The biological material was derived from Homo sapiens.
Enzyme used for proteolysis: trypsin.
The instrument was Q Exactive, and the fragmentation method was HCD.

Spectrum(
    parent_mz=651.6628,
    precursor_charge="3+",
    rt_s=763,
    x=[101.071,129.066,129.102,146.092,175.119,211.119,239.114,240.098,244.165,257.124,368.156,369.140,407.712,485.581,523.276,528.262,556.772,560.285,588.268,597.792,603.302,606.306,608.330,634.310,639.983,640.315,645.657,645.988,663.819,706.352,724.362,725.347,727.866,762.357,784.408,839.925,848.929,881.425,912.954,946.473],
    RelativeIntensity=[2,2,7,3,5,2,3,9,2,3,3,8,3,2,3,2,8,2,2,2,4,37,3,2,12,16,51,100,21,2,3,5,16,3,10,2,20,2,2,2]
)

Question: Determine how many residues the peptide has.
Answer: Peptide length = 17 residues.

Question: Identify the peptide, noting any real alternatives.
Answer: QQELKDVGHRDQMAAAR
P(correct): 0.99

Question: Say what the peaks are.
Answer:
101.071,a1
175.119,y1
239.114,b2-H2O
240.098,b2-NH3
257.124,b2
368.156,b3-H2O
369.140,b3-NH3
523.276,y14+++
528.262,y9++
556.772,y10++
597.792,y11-NH3++
606.306,y11++
645.657,prec-H2O+++
645.988,prec-NH3+++
663.819,y12++
724.362,b6-H2O
725.347,b6-NH3
727.866,y13++
762.357,y7
784.408,y14++
839.925,y15-H2O++
848.929,y15++
912.954,y16++